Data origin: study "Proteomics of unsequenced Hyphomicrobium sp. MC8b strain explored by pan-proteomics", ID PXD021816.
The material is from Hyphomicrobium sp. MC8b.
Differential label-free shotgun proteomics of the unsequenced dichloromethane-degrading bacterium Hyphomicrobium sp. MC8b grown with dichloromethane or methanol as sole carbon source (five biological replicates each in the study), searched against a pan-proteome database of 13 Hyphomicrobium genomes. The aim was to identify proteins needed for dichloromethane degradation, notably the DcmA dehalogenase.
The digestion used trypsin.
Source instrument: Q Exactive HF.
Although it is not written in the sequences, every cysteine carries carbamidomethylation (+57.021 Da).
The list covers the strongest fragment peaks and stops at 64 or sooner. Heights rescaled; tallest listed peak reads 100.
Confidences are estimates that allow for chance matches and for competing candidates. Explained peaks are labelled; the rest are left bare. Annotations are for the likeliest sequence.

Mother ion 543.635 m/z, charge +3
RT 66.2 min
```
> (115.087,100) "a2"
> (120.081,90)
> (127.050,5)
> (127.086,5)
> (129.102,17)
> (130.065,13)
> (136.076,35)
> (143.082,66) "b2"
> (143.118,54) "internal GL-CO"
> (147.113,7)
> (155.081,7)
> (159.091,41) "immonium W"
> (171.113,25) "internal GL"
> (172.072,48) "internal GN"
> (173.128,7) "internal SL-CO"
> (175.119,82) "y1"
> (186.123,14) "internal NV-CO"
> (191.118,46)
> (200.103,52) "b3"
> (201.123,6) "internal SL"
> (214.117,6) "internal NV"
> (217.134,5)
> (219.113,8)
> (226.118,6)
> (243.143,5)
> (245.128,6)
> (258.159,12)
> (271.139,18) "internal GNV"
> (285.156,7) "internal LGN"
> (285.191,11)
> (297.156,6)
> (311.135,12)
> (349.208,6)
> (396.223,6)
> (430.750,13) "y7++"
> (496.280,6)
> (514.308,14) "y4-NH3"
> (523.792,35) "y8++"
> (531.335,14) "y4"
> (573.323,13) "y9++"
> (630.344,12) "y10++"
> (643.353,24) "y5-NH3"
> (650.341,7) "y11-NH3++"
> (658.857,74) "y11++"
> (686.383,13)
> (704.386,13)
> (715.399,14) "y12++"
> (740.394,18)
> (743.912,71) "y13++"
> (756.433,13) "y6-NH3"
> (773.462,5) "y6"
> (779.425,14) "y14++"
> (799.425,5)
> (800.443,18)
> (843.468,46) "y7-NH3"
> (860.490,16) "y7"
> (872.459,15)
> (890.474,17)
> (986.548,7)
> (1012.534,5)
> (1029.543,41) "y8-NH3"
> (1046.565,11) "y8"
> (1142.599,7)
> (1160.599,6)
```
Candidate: AAGLGNVWSLESLRR
Conf.: high, 99%
Mods: none; Monoisotopic mass: 1627.8794 Da; Share of listed intensity explained: 69%; Backbone bonds with an ion: 11 of 14; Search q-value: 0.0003; Order not shown by the fragments: L10-E11, S12-R14